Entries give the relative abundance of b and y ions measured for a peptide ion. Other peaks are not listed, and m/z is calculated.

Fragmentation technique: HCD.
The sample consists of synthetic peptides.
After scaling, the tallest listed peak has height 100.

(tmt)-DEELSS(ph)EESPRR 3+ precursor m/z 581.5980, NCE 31
(603.282, 100) [b3]
(258.156, 80) [y4(2+)]
(175.119, 60) [y1]
(322.677, 50) [y5(2+)]
(716.366, 40) [b4]
(474.240, 25) [b2]
(214.640, 16) [y3(2+)]
(345.197, 16) [b1]
(387.199, 15) [y6(2+)]
(428.273, 9) [y3]
(515.305, 7) [y4]
(644.347, 5) [y5]
(166.114, 3) [y2(2+)]

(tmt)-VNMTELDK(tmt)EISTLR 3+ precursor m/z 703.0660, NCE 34
(538.337, 100) [y7(2+)]
(175.119, 41) [y1]
(759.916, 41) [b9(2+)]
(889.980, 37) [y13(2+)]
(1032.523, 36) [b7]
(652.393, 30) [y9(2+)]
(816.458, 30) [b10(2+)]
(967.039, 27) [b13(2+)]
(804.412, 17) [b5]
(329.239, 16) [b1]
(859.974, 16) [b11(2+)]
(910.497, 15) [b12(2+)]
(589.367, 14) [y5]
(443.282, 13) [b2]
(695.394, 13) [b8(2+)]
(767.438, 7) [y11(2+)]
(476.283, 6) [y4]
(832.958, 6) [y12(2+)]
(675.370, 5) [b4]
(574.322, 4) [b3]
(288.203, 3) [y2]

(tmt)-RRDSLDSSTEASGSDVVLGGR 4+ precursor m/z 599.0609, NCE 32
(897.427, 100) [b15(2+)]
(501.314, 62) [y5]
(402.246, 59) [y4]
(688.852, 44) [b10(2+)]
(289.162, 39) [y3]
(724.371, 32) [b11(2+)]
(946.961, 24) [b16(2+)]
(715.410, 18) [y7]
(600.383, 17) [y6]
(486.775, 15) [b6(2+)]
(796.397, 15) [b13(2+)]
(996.495, 12) [b17(2+)]
(483.249, 11) [b11(3+)]
(767.887, 11) [b12(2+)]
(859.463, 11) [y9]
(459.570, 9) [b10(3+)]
(175.119, 8) [y1]
(802.442, 8) [y8]
(946.495, 8) [y10]
(624.331, 6) [b9(2+)]
(512.260, 5) [b12(3+)]
(531.267, 5) [b13(3+)]
(839.913, 5) [b14(2+)]
(232.140, 3) [y2]
(560.278, 3) [b14(3+)]
(573.807, 3) [b8(2+)]
(631.643, 3) [b16(3+)]
(972.542, 3) [b6]
(251.161, 2) [y5(2+)]
(702.361, 2) [b18(3+)]
(1017.532, 2) [y11]

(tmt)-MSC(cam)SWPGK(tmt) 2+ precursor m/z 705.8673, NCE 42
(530.350, 100) [y3]
(695.305, 33) [b4]
(361.211, 29) [b1]
(376.276, 29) [y1]
(608.273, 25) [b3]
(448.243, 17) [b2]
(433.297, 12) [y2]
(881.385, 9) [b5]
(716.429, 6) [y4]
(803.461, 3) [y5]
(1050.524, 3) [y7]
(963.492, 2) [y6]

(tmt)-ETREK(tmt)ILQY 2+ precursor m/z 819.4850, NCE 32
(728.948, 100) [b8(2+)]
(640.382, 77) [y8(2+)]
(664.919, 60) [b7(2+)]
(608.377, 34) [b6(2+)]
(551.835, 16) [b5(2+)]
(893.566, 15) [y5]
(745.404, 13) [b4]
(1279.757, 13) [y8]
(359.213, 11) [b1]
(1328.830, 10) [b7]
(1022.608, 8) [y6]
(616.362, 7) [b3]
(1215.746, 5) [b6]
(589.858, 4) [y7(2+)]
(310.140, 3) [y2]
(182.081, 2) [y1]

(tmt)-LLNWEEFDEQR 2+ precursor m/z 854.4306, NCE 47
(343.254, 100) [b1]
(175.119, 74) [y1]
(303.178, 74) [y2]
(432.220, 45) [y3]
(570.381, 43) [b3]
(456.338, 35) [b2]
(756.461, 11) [b4]
(694.315, 8) [y5]
(885.503, 8) [b5]
(823.358, 5) [y6]
(547.247, 4) [y4]
(1014.546, 4) [b6]
(952.401, 2) [y7]
(1138.480, 1) [y8]

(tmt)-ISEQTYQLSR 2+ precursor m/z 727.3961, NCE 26
(1111.538, 100) [y9]
(343.254, 62) [b1]
(175.119, 38) [y1]
(1079.557, 36) [b7]
(895.463, 30) [y7]
(559.329, 29) [b3]
(788.435, 29) [b5]
(1279.673, 26) [b9]
(951.498, 24) [b6]
(687.387, 18) [b4]
(1192.641, 18) [b8]
(1024.506, 14) [y8]
(430.286, 12) [b2]
(767.405, 11) [y6]
(666.357, 10) [y5]
(262.151, 7) [y2]
(503.294, 6) [y4]
(375.235, 5) [y3]

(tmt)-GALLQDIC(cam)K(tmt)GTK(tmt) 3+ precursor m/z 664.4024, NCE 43
(358.229, 100) [b2]
(471.313, 87) [b3]
(376.276, 56) [y1]
(827.482, 54) [b6]
(287.192, 48) [b1]
(534.345, 41) [y3]
(584.397, 35) [b4]
(582.862, 20) [y6(2+)]
(477.323, 14) [y2]
(712.456, 13) [b5]
(940.567, 8) [b7]
(526.320, 7) [y5(2+)]
(891.603, 5) [y4]
(1051.633, 4) [y5]
(446.305, 3) [y4(2+)]
(640.376, 3) [y7(2+)]
(1100.597, 3) [b8]
(1164.718, 3) [y6]
(704.405, 2) [y8(2+)]
(760.947, 2) [y9(2+)]
(808.466, 2) [b11(2+)]

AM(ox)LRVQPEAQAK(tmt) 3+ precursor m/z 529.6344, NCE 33
(447.313, 100) [y2]
(715.392, 82) [b6]
(376.276, 76) [y1]
(575.371, 53) [y3]
(646.409, 48) [y4]
(471.247, 21) [b8(2+)]
(358.200, 19) [b6(2+)]
(436.756, 18) [y6(2+)]
(506.766, 15) [b9(2+)]
(684.912, 11) [y10(2+)]
(941.487, 11) [b8]
(587.333, 10) [b5]
(1012.524, 9) [b9]
(406.726, 8) [b7(2+)]
(872.504, 8) [y6]
(488.265, 7) [b4]

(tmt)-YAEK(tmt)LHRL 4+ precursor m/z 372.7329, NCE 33
(425.262, 100) [y3]
(464.271, 90) [b2]
(475.789, 83) [b4(2+)]
(393.234, 62) [b1]
(448.306, 37) [y5(2+)]
(538.346, 34) [y4]
(213.135, 22) [y3(2+)]
(593.313, 21) [b3]
(288.203, 18) [y2]
(512.827, 13) [y6(2+)]
(548.345, 12) [y7(2+)]
(532.331, 9) [b5(2+)]
(132.102, 6) [y1]
(269.677, 6) [y4(2+)]
(299.206, 3) [y5(3+)]
(365.899, 2) [y7(3+)]
(452.943, 2) [b7(3+)]
(342.220, 1) [y6(3+)]
(600.861, 1) [b6(2+)]

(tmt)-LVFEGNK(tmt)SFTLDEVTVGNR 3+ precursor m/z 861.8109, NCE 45
(343.254, 100) [b1]
(774.410, 64) [y7]
(442.323, 54) [b2]
(175.119, 51) [y1]
(645.368, 23) [y6]
(905.511, 23) [b12(2+)]
(589.391, 22) [b3]
(718.434, 21) [b4]
(346.183, 17) [y3]
(546.299, 14) [y5]
(445.252, 12) [y4]
(667.398, 11) [b8(2+)]
(1103.569, 10) [y10]
(623.882, 9) [b7(2+)]
(1002.521, 9) [y9]
(740.932, 8) [b9(2+)]
(1337.670, 8) [y12]
(791.456, 7) [b10(2+)]
(1250.638, 7) [y11]
(970.032, 6) [b13(2+)]
(289.162, 4) [y2]
(847.998, 2) [b11(2+)]
(904.989, 2) [y14(2+)]
(933.500, 2) [y15(2+)]
(1019.567, 1) [b14(2+)]